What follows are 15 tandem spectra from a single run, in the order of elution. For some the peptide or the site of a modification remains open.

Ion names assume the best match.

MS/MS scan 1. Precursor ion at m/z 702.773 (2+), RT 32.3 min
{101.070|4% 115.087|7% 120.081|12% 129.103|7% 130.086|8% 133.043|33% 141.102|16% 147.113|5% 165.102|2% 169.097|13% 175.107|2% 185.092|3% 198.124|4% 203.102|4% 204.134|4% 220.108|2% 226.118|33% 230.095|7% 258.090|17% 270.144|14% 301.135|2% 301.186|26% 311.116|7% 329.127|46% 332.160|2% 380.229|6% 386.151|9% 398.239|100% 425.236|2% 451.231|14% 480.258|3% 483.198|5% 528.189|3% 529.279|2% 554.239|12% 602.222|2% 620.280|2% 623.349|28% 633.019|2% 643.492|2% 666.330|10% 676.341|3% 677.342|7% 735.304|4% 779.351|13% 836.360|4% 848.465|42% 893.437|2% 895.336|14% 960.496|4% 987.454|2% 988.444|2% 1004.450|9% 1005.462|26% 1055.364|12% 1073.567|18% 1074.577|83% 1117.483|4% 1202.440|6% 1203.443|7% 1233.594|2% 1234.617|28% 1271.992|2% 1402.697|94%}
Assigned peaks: 120.081 (Imm-F) | 129.103 (y(1)-18) | 130.086 (y(1)-17) | 133.043 (Imm-C(cam)) | 147.113 (y(1)) | 175.107 (a(2)) | 185.092 (b(2)-18) | 203.102 (b(2)) | 332.160 (b(3)-18) | 528.189 (y(8)^2) | 620.280 (y(5)) | 735.304 (y(6)) | 895.336 (y(7)) | 1055.364 (y(8)) | 1202.440 (y(9)) | 1203.443 (y(9)+i)
ID: TTFC[+57.0215]C[+57.0215]DTNEEK
Estimated confidence: 90%
Intensity explained: 14%; Precursor neutral mass: 1403.531 Da; Order not shown by the fragments: T7-E10
Probable second peptide in the scan: APC[+57.0215]PQPQPQPPGK (2+, m/z 701.35): 169.097 (b(2)) | 204.134 (y(2)) | 301.186 (y(3)) | 329.127 (b(3)) | 398.239 (y(4)) | 623.349 (y(6)) | 1004.450 (b(9)) | 1073.567 (y(10)) | 1233.594 (y(11))

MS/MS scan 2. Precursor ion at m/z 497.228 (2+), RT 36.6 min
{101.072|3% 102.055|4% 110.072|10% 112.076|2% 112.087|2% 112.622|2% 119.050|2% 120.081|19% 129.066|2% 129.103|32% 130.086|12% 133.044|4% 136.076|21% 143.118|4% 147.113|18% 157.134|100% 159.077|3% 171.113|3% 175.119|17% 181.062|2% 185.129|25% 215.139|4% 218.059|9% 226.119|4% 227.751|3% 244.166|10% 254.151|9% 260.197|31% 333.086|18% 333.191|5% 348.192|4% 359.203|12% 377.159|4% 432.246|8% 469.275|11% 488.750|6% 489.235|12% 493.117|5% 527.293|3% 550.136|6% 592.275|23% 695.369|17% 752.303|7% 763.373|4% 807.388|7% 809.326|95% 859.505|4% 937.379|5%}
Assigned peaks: 129.103 (y(1)-18) | 130.086 (y(1)-17) | 133.044 (Imm-C(cam)) | 143.118 (int(LG-28)) | 147.113 (y(1)) | 157.134 (a(2)) | 171.113 (int(LG)) | 185.129 (b(2)) | 218.059 (int(GC[+57.0215])) | 260.197 (y(2)) | 333.086 (int(C[+57.0215]GD)) | 432.246 (y(4)) | 493.117 (int(C[+57.0215]C[+57.0215]GD)) | 592.275 (y(5)) | 752.303 (y(6)) | 809.326 (y(7))
ID: ALGC[+57.0215]C[+57.0215]GDLK
Estimated confidence: 99%
Intensity explained: 64%; Precursor neutral mass: 992.441 Da; Order not shown by the fragments: A1-L2, G6-D7

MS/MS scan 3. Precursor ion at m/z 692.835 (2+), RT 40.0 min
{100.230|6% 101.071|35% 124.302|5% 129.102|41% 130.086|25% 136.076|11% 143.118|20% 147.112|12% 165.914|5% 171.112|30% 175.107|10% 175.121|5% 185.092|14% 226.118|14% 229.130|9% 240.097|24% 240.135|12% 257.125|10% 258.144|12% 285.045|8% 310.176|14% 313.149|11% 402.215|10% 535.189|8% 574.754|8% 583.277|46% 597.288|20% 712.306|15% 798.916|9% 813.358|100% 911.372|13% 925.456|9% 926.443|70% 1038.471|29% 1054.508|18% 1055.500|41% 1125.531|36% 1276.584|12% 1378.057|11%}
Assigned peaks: 101.071 (Imm-Q) | 129.102 (y(1)-18) | 130.086 (y(1)-17) | 136.076 (Imm-Y) | 147.112 (y(1)) | 175.107 (a(2)) | 185.092 (b(2)-18) | 229.130 (int(QQ-28)) | 257.125 (int(QQ)) | 310.176 (y(2)) | 313.149 (b(3)-18) | 583.277 (y(10)-17^2) | 597.288 (y(5)) | 712.306 (y(6)) | 813.358 (y(7)) | 926.443 (y(8)) | 1054.508 (y(9))
ID: TTQQLTDTDAYK
Estimated confidence: 99%
Intensity explained: 58%; Precursor neutral mass: 1383.655 Da; Order not shown by the fragments: T1-Q3, T8-A10

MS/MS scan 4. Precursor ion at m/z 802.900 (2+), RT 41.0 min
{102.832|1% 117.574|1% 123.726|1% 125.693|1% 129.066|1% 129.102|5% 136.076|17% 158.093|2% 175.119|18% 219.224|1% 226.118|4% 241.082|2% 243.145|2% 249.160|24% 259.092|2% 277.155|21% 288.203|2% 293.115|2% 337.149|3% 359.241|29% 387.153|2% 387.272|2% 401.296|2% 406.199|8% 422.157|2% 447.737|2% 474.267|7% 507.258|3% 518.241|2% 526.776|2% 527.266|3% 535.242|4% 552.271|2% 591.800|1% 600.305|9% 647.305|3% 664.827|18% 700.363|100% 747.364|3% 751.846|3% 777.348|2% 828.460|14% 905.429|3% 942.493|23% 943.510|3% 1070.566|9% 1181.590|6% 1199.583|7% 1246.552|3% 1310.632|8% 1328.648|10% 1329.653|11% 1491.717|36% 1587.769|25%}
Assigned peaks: 136.076 (Imm-Y) | 158.093 (y(1)-17) | 175.119 (y(1)) | 241.082 (int(EE-18)) | 243.145 (int(NK)) | 249.160 (a(2)) | 259.092 (int(EE)) | 277.155 (b(2)) | 288.203 (y(2)) | 293.115 (int(YE)) | 359.241 (y(3)) | 387.153 (int(EEQ)) | 406.199 (b(3)) | 422.157 (int(YEE)) | 474.267 (y(4)) | 526.776 (y(9)-18^2) | 527.266 (y(9)-17^2) | 535.242 (b(4)) | 591.800 (y(10)-17^2) | 600.305 (y(10)^2) | 664.827 (y(11)^2) | 700.363 (y(6)) | 777.348 (b(6)) | 828.460 (y(7)) | 905.429 (b(7)) | 942.493 (y(8)) | 1070.566 (y(9)) | 1181.590 (y(10)-18) | 1246.552 (b(10)) | 1310.632 (y(11)-18) | 1328.648 (y(11)) | 1329.653 (y(11)+i) | 1491.717 (y(12))
ID: LYEEQNKPEDAIR
Estimated confidence: 99%
Intensity explained: 84%; Precursor neutral mass: 1603.785 Da; Order not shown by the fragments: P8-E9

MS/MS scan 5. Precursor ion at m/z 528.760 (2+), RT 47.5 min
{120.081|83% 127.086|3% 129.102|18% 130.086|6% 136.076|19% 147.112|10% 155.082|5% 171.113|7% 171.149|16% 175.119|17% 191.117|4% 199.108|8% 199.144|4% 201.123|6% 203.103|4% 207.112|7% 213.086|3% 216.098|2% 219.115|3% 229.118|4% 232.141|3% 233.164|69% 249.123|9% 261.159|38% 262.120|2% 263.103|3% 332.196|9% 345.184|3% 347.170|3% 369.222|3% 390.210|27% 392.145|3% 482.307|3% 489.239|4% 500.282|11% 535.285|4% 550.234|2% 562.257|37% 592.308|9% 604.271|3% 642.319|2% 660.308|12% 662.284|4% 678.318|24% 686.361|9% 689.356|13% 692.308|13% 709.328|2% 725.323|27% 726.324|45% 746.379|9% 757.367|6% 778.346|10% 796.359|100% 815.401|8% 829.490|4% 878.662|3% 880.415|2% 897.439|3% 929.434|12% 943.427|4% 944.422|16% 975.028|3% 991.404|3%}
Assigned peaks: 120.081 (Imm-F) | 136.076 (Imm-Y) | 175.119 (y(1)) | 191.117 (int(FA-28)) | 216.098 (int(SQ)) | 219.115 (int(FA)) | 233.164 (a(2)) | 261.159 (b(2)) | 332.196 (b(3)) | 390.210 (y(3)) | 562.257 (y(5)) | 725.323 (y(6)) | 778.346 (y(7)-18) | 796.359 (y(7)) | 943.427 (y(8))
ID: LFAYGDSQR
Estimated confidence: 99%
Intensity explained: 55%; Precursor neutral mass: 1055.505 Da; Order not shown by the fragments: G5-D6, S7-Q8

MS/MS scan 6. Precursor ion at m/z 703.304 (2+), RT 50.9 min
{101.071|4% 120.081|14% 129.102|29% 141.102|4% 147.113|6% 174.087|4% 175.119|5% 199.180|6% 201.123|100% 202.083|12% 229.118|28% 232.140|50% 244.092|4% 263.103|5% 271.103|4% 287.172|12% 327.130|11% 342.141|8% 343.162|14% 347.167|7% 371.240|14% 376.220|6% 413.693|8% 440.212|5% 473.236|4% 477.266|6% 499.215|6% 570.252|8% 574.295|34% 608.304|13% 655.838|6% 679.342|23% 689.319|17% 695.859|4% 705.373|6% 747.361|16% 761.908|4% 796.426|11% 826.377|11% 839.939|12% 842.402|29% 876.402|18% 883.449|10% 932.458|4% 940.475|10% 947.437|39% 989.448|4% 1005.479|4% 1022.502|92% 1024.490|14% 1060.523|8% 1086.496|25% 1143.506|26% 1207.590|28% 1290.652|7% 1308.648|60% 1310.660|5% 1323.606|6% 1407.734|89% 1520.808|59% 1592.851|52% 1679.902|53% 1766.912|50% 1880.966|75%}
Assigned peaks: 101.071 (Imm-Q) | 120.081 (Imm-F) | 129.102 (y(1)-18) | 147.113 (y(1)) | 263.103 (b(2)) | 376.220 (y(3)) | 477.266 (y(4)) | 608.304 (y(5)) | 679.342 (y(6)) | 842.402 (y(7)) | 989.448 (y(8)) | 1022.502 (y(9)-64) | 1086.496 (y(9)) | 1143.506 (y(10))
ID: FDGPM[+15.9949]YAMTTQK
Estimated confidence: 90%
Intensity explained: 22%; Precursor neutral mass: 1404.593 Da; Order not shown by the fragments: F1-D2, T10-Q11

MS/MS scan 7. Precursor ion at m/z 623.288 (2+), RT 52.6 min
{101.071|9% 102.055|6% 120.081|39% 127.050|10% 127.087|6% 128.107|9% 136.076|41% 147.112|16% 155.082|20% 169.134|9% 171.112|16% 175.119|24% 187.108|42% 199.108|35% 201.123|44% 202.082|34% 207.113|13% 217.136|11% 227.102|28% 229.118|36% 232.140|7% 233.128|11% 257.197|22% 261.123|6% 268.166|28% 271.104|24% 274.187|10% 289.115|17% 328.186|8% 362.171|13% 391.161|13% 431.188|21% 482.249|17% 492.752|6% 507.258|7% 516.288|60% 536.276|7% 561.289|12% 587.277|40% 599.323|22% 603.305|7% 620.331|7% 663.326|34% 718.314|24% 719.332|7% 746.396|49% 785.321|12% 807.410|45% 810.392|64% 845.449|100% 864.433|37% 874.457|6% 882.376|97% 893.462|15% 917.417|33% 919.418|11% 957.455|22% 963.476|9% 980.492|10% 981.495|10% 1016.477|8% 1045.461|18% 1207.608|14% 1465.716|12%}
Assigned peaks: 120.081 (Imm-F) | 175.119 (y(1)) | 202.082 (b(2)) | 271.104 (b(3)-18) | 274.187 (y(2)) | 289.115 (b(3)) | 516.288 (y(5)) | 599.323 (y(6)-64) | 663.326 (y(6)) | 746.396 (y(7)-64) | 810.392 (y(7)) | 893.462 (y(8)-64) | 957.455 (y(8)) | 980.492 (y(9)-64) | 981.495 (y(9)-64+i)
ID: SNSFFM[+15.9949]GANVR
Estimated confidence: 99%
Intensity explained: 30%; Precursor neutral mass: 1244.561 Da; Order not shown by the fragments: S1-N2, G7-N9

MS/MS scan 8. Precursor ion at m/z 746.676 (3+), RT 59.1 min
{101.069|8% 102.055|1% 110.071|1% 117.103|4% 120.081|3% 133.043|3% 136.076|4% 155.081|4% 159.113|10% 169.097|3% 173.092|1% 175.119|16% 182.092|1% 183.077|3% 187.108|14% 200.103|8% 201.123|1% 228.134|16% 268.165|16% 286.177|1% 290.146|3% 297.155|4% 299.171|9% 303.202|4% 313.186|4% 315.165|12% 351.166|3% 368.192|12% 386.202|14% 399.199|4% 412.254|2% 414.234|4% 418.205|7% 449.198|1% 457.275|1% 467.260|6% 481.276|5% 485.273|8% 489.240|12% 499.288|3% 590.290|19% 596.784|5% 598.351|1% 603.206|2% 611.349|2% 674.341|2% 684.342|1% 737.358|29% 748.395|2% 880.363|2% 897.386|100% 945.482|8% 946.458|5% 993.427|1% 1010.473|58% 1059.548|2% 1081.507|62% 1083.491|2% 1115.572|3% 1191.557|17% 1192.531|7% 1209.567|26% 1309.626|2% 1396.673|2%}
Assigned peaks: 102.055 (a(1)) | 110.071 (Imm-H) | 133.043 (Imm-C(cam)) | 136.076 (Imm-Y) | 173.092 (a(2)) | 183.077 (b(2)-18) | 200.103 (y(3)^2) | 399.199 (y(3)) | 603.206 (b(6)-18) | 611.349 (y(5)) | 945.482 (y(9)) | 1010.473 (y(19)-18^2) | 1115.572 (y(11))
ID: EAESM[+15.9949]GLC[+57.0215]TQGLGGGYLVHDK
Estimated confidence: 60%
Precursor neutral mass: 2237.006 Da

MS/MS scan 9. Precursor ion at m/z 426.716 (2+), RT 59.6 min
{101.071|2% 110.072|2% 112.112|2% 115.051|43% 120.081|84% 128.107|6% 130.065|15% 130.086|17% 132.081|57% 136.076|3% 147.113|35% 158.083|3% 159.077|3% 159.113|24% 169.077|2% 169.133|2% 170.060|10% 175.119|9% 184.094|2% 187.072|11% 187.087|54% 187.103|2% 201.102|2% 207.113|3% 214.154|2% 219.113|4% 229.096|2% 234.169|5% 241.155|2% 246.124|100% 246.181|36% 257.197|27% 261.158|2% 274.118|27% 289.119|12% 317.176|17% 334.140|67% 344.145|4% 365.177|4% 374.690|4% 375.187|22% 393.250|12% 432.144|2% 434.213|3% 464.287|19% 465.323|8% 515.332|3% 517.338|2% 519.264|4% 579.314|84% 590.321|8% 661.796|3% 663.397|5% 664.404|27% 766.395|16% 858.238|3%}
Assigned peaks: 120.081 (Imm-F) | 130.086 (y(1)-17) | 147.113 (y(1)) | 159.077 (int(DA-28)) | 187.072 (int(DA)) | 219.113 (int(AF)) | 246.124 (a(2)) | 246.181 (y(2)) | 274.118 (b(2)) | 334.140 (int(DAF)) | 374.690 (y(6)-17^2) | 393.250 (y(3)) | 464.287 (y(4)) | 579.314 (y(5))
ID: SWDAFVK
Estimated confidence: 95%
Intensity explained: 54%; Precursor neutral mass: 851.417 Da; Order not shown by the fragments: S1-W2

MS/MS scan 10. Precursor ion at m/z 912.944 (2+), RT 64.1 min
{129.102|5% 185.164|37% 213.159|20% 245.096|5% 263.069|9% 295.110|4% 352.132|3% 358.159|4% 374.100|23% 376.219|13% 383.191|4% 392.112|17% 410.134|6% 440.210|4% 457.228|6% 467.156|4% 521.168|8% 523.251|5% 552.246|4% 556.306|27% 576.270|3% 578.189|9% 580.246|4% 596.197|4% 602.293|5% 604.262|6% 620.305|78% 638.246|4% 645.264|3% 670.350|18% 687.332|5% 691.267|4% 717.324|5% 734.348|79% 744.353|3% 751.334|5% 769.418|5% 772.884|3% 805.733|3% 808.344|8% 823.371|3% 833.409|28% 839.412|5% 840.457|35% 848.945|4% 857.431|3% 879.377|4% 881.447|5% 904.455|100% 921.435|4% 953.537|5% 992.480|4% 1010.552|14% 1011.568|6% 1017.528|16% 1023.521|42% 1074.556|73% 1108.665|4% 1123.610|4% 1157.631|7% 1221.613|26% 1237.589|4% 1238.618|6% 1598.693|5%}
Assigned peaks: 129.102 (y(1)-18) | 185.164 (a(2)) | 213.159 (b(2)) | 245.096 (int(PM[+15.9949])) | 263.069 (int(DM[+15.9949])) | 295.110 (int(M[+15.9949]F)) | 352.132 (int(M[+15.9949]FG)) | 358.159 (int(IED)) | 374.100 (int(EDM[+15.9949]-18)) | 376.219 (y(3)) | 392.112 (int(EDM[+15.9949])) | 410.134 (int(DM[+15.9949]F)) | 457.228 (b(4)) | 467.156 (int(DM[+15.9949]FG)) | 523.251 (y(4)) | 556.306 (y(5)-64) | 576.270 (a(5)) | 602.293 (y(5)-18) | 604.262 (b(5)) | 620.305 (y(5)) | 670.350 (y(6)-64) | 687.332 (b(6)-64) | 717.324 (y(6)-17) | 734.348 (y(6)) | 744.353 (b(7)-64) | 751.334 (b(6)) | 769.418 (y(7)-64) | 808.344 (b(7)) | 833.409 (y(7)) | 840.457 (y(8)-64) | 857.431 (b(8)-64) | 904.455 (y(8)) | 921.435 (b(8)) | 953.537 (y(9)-64) | 992.480 (b(9)) | 1017.528 (y(9)) | 1074.556 (y(10)) | 1157.631 (y(11)-64) | 1221.613 (y(11))
ID: VIEDM[+15.9949]FGIAVNPM[+15.9949]TQK
Estimated confidence: 99%
Intensity explained: 81%; Precursor neutral mass: 1823.873 Da; Order not shown by the fragments: V1-I2, E3-D4, T14-K16

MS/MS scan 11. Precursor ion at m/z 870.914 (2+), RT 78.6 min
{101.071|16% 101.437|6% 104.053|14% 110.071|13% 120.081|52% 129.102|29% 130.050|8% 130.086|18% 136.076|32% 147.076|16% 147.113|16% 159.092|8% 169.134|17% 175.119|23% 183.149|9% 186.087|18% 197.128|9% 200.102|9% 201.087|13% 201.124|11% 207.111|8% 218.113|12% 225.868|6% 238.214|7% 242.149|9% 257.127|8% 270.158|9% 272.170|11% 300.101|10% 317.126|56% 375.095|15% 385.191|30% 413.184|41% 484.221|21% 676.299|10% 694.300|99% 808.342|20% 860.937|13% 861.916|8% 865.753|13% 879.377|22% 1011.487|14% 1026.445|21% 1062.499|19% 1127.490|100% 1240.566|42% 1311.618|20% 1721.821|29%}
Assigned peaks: 101.071 (a(1)) | 104.053 (Imm-M) | 120.081 (Imm-F) | 129.102 (y(1)-18) | 130.086 (y(1)-17) | 136.076 (Imm-Y) | 147.113 (y(1)) | 186.087 (b(2)) | 300.101 (b(3)-17) | 317.126 (b(3)) | 413.184 (b(4)-17) | 484.221 (b(5)-17) | 676.299 (y(6)-18) | 694.300 (y(6)) | 808.342 (y(7)) | 861.916 (prec-18^2) | 879.377 (y(8)) | 1026.445 (y(9)) | 1127.490 (y(10)) | 1240.566 (y(11)) | 1311.618 (y(12))
ID: QGMLALTFANPGDYDK
Estimated confidence: 99%
Intensity explained: 66%; Precursor neutral mass: 1739.813 Da; Order not shown by the fragments: Q1-G2, P11-D15

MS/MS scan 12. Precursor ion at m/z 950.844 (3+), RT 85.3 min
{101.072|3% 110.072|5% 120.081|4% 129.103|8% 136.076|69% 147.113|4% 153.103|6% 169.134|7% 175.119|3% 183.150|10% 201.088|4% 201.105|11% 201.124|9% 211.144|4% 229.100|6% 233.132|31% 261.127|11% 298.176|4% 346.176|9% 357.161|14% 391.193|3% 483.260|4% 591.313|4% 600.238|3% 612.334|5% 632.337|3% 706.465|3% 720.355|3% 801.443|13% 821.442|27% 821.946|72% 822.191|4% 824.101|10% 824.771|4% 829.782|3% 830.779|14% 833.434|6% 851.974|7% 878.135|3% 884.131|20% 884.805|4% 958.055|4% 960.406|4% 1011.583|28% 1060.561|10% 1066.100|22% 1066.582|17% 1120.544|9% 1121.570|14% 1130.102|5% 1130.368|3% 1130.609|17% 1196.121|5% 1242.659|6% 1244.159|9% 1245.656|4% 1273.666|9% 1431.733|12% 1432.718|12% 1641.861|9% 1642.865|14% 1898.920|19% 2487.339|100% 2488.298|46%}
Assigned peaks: 101.072 (Imm-Q) | 110.072 (Imm-H) | 129.103 (y(1)-18) | 136.076 (Imm-Y) | 147.113 (y(1)) | 201.124 (b(2)) | 346.176 (b(3)-18) | 357.161 (int(PMQ)) | 801.443 (y(7)) | 829.782 (y(22)^3) | 851.974 (y(15)^2) | 884.131 (y(23)^3) | 958.055 (y(17)^2) | 1011.583 (y(9)) | 1066.100 (y(19)^2) | 1130.102 (y(20)^2) | 1130.609 (y(10)-18) | 1244.159 (y(22)^2) | 1245.656 (y(11)-17) | 2487.339 (y(22))
ID: LSYPMQTDLVVLVENHPLPTQLSQK
Estimated confidence: 90%
Intensity explained: 43%; Precursor neutral mass: 2849.510 Da; Order not shown by the fragments: L1-S2, P4-M5, T7-D8, L9-V10, V11-H16, P17-L18, P19-Q24
Probable second peptide in the scan: M[+15.9949]IPISANVNIIESLTDR (2+, m/z 951.50): 175.119 (y(1)) | 261.127 (b(2)) | 391.193 (y(3)) | 591.313 (y(5)) | 720.355 (y(6)) | 833.434 (y(7)) | 1060.561 (y(9)) | 1273.666 (y(11))

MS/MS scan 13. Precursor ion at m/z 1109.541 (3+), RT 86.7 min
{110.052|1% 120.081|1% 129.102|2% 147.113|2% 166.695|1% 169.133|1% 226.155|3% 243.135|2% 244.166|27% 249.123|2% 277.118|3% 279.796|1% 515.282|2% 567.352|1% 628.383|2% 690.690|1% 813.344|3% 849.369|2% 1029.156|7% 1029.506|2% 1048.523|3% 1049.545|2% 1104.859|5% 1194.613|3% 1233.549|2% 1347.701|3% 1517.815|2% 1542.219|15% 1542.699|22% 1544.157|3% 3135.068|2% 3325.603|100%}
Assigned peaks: 129.102 (y(1)-18) | 147.113 (y(1)) | 226.155 (y(2)-18) | 243.135 (b(2)) | 244.166 (y(2)) | 628.383 (y(5)) | 813.344 (b(16)^2) | 1048.523 (y(8)) | 1194.613 (y(22)^2) | 1347.701 (y(10)) | 1517.815 (y(12)) | 1542.219 (b(28)^2)
ID: IEVENC[+57.0215]GHAESAAEGAALGIWLYQELRDPK
Estimated confidence: 45%
Could also be: IEVENC[+57.0215]GHAESAAEGAALGIWIYQELRDPK (confidence 45%)
Mass alone cannot separate the I and L versions.
Precursor neutral mass: 3325.601 Da

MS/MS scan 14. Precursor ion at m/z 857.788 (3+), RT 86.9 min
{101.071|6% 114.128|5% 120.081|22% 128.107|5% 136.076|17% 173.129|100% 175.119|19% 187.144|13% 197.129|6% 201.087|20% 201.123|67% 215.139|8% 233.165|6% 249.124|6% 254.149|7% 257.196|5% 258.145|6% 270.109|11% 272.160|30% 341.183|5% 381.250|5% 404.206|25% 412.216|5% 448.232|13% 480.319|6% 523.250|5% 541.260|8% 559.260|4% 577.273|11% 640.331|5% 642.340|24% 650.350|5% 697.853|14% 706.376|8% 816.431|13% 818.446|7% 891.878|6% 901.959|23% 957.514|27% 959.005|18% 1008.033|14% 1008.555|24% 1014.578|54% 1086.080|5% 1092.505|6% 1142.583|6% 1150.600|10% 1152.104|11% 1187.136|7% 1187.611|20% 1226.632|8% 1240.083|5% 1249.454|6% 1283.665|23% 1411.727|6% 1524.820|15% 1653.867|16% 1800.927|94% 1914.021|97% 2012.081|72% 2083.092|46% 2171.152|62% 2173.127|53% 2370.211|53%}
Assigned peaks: 101.071 (Imm-Q) | 120.081 (Imm-F) | 173.129 (a(2)) | 175.119 (y(1)) | 197.129 (int(PV)) | 201.087 (int(AE)) | 201.123 (b(2)) | 254.149 (b(3)-18) | 258.145 (int(SAV)) | 270.109 (int(GPD)) | 272.160 (b(3)) | 448.232 (y(3)) | 541.260 (b(6)-18) | 559.260 (y(4)-18) | 577.273 (y(4)) | 640.331 (b(7)-18) | 642.340 (y(11)^2) | 697.853 (y(12)-17^2) | 706.376 (y(12)^2) | 818.446 (y(6)) | 957.514 (y(16)^2) | 1014.578 (y(8)) | 1086.080 (y(19)^2) | 1150.600 (y(20)^2) | 1283.665 (y(11)) | 1411.727 (y(12)) | 1524.820 (y(13)) | 1653.867 (y(14)) | 1800.927 (y(15)) | 1914.021 (y(16)) | 2171.152 (y(19))
ID: SLAESAVLFELQGPDPVKIELC[+57.0215]R
Estimated confidence: 99%
Intensity explained: 61%; Precursor neutral mass: 2570.342 Da; Order not shown by the fragments: S1-L2, S5-V7, G13-D15, P16-V17, K18-I19, L21-C22

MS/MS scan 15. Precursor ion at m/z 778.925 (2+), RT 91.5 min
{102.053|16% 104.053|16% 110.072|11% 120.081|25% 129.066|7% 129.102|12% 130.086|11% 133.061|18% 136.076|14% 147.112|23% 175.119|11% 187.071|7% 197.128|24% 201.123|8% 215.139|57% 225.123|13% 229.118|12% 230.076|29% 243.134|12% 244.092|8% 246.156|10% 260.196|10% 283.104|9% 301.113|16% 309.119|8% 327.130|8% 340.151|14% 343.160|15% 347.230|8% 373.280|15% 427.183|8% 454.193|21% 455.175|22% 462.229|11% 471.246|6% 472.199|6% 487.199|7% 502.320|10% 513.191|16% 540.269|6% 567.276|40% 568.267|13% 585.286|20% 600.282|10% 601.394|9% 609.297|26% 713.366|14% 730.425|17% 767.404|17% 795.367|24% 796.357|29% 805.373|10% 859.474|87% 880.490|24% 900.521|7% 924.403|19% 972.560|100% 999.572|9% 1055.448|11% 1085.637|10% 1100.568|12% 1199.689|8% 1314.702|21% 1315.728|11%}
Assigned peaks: 102.053 (a(1)) | 129.102 (y(1)-18) | 130.086 (y(1)-17) | 147.112 (y(1)) | 201.123 (int(ID-28)) | 215.139 (a(2)) | 225.123 (b(2)-18) | 229.118 (int(ID)) | 230.076 (int(DN)) | 243.134 (b(2)) | 260.196 (y(2)) | 340.151 (b(3)-18) | 343.160 (int(IDN)) | 373.280 (y(3)) | 454.193 (b(4)-18) | 455.175 (b(4)-17) | 471.246 (int(LEEV)) | 472.199 (b(4)) | 487.199 (int(EEVE)) | 502.320 (y(4)) | 567.276 (b(5)-18) | 568.267 (b(5)-17) | 585.286 (b(5)) | 601.394 (y(5)) | 730.425 (y(6)) | 859.474 (y(7)) | 972.560 (y(8)) | 1085.637 (y(9)) | 1199.689 (y(10)) | 1314.702 (y(11))
ID: EIDNLLEEVEILK
Estimated confidence: 99%
Intensity explained: 58%; Precursor neutral mass: 1555.835 Da; Order not shown by the fragments: E1-I2

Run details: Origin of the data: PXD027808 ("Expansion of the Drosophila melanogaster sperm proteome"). Species: Drosophila melanogaster. The proteins underwent trypsin digestion. The experiment used Q Exactive as its mass spectrometer.